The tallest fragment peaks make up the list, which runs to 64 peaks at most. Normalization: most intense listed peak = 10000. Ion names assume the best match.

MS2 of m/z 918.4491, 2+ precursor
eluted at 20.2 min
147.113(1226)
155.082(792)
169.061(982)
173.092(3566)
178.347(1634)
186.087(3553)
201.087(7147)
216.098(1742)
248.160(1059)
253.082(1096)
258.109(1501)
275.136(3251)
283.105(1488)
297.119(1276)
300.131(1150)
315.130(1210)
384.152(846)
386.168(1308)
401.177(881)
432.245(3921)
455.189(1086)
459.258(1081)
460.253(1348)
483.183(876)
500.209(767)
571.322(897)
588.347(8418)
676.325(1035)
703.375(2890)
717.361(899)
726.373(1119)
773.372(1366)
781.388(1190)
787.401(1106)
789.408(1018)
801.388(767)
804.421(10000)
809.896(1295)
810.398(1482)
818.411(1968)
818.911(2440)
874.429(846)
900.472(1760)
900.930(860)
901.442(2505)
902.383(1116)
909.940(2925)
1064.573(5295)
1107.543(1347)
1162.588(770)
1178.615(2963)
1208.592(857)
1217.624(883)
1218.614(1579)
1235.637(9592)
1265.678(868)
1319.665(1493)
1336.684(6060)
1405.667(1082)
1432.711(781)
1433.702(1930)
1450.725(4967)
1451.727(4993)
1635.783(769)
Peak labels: [(147.113, "y1"), (173.092, "a2"), (186.087, "internal-GQ"), (201.087, "b2"), (216.098, "internal-NT"), (248.160, "y2"), (258.109, "b3"), (297.119, "internal-EGQ-H2O"), (300.131, "internal-GQN"), (315.130, "internal-EGQ"), (386.168, "b4"), (401.177, "internal-GQNT"), (432.245, "y4"), (459.258, "y8++"), (483.183, "b5-NH3"), (500.209, "b5"), (571.322, "y5-NH3"), (588.347, "y5"), (703.375, "y6"), (717.361, "y13-NH3++"), (781.388, "y14-NH3++"), (787.401, "y7-NH3"), (804.421, "y7"), (809.896, "y15-NH3++"), (810.398, "y15-NH3++ isotope"), (818.411, "y15++"), (818.911, "y15++ isotope"), (900.472, "y8-NH3"), (909.940, "parent-NH3++"), (1064.573, "y9"), (1178.615, "y10"), (1217.624, "y11-H2O"), (1218.614, "y11-NH3"), (1235.637, "y11"), (1319.665, "y12-NH3"), (1336.684, "y12"), (1432.711, "y13-H2O"), (1433.702, "y13-NH3"), (1450.725, "y13"), (1451.727, "y13 isotope")]
First choice: AEGQNTGNFLTDRPSTK (95%)
Molecular formula: C76H122N24O29
Calculated monoisotopic mass: 1834.8810 Da
Mass error: +1.5 ppm
Matched intensity: 79%
Bond coverage: 14 of 16
Order not fixed by the main ion series: A1-E2, P14-S15

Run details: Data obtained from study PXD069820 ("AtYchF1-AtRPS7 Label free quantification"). The material is from Arabidopsis thaliana. Total protein from 11-day-old whole seedlings, chloroform-methanol precipitation, urea lysis, DTT/iodoacetamide, overnight tryptic digestion, C18 desalting; label-free LC-MS/MS on an Orbitrap Fusion Lumos. Proteins were digested with trypsin. The measurements used Orbitrap Fusion Lumos as the mass spectrometer and HCD for fragmentation.